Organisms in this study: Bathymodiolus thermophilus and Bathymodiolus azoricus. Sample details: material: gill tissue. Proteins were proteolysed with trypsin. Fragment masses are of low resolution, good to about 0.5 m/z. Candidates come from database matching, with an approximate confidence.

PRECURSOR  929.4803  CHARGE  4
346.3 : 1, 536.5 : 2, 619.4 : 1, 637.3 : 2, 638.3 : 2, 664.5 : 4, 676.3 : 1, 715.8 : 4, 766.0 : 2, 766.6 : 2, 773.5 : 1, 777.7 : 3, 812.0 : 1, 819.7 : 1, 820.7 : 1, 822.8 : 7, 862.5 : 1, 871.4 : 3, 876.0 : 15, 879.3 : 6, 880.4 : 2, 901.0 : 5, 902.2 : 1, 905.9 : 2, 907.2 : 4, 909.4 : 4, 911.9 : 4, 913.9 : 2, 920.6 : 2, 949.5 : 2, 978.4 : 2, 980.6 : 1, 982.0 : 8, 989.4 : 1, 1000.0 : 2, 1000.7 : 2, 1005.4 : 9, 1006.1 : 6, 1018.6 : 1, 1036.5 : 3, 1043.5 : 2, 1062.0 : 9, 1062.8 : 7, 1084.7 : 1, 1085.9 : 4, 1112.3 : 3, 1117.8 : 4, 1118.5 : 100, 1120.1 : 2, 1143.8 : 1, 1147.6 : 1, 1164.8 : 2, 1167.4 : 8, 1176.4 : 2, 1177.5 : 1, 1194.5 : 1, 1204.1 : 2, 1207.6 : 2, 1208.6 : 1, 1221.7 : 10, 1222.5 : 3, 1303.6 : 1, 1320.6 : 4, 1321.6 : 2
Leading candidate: N[Deamidated]TM[Oxidation]PAGIAGADDEKASGIELIITRPLGGAQLTANFGK (confidence 65%)
Neutral mass: 3713.892 Da
Fragment annotation: 637.3 y6, 766.0 y15++, 949.5 y9, 982.0 y29+++, 1005.4 y30+++, 1036.5 b21++, 1062.0 y32+++, 1167.4 y35+++, 1221.7 b24++